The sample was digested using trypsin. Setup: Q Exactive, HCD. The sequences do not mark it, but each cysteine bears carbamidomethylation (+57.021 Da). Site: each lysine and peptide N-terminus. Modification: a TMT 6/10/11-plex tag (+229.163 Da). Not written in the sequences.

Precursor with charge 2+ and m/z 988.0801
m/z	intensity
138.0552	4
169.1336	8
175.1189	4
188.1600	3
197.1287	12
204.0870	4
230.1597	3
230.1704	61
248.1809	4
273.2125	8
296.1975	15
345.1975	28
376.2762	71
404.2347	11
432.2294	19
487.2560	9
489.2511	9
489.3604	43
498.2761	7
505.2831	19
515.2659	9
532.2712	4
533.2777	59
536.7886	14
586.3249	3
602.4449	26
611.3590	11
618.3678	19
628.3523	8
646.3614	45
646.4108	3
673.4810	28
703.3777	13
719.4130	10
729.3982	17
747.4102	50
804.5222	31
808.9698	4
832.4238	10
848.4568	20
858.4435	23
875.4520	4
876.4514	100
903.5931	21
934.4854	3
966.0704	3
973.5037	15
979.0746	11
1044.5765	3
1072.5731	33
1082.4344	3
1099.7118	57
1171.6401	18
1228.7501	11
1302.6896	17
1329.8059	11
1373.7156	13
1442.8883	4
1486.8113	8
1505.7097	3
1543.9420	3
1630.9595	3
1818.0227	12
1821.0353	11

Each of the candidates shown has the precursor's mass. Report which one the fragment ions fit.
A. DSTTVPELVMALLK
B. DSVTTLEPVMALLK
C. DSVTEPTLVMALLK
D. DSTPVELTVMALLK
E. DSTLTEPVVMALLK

The peptide is DSTLTEPVVMALLK (E). Matched ions (b and y): 17 for A, 15 for B, 16 for C, 19 for D and 24 for E.

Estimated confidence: 0.99
Explained peaks: 169.13 = internal-PV-CO; 197.13 = internal-PV; 230.17 = whole tag; 296.20 = internal-PVV; 345.20 = b1; 376.28 = y1; 404.23 = a2; 432.23 = b2; 489.36 = y2; 498.28 = internal-PVVMA; 505.28 = a3; 515.27 = b3-H2O; 533.28 = b3; 602.44 = y3; 611.36 = internal-PVVMAL; 618.37 = a4; 628.35 = b4-H2O; 646.36 = b4; 673.48 = y4; 719.41 = a5; 729.40 = b5-H2O; 747.41 = b5; 804.52 = y5; 848.46 = a6; 858.44 = b6-H2O; 876.45 = b6; 903.59 = y6; 973.50 = b7; 979.07 = precursor-H2O(2+); 1044.58 = a8; 1072.57 = b8; 1099.71 = y8; 1171.64 = b9; 1228.75 = y9; 1302.69 = b10; 1329.81 = y10; 1373.72 = b11; 1442.89 = y11; 1486.81 = b12; 1543.94 = y12; 1630.96 = y13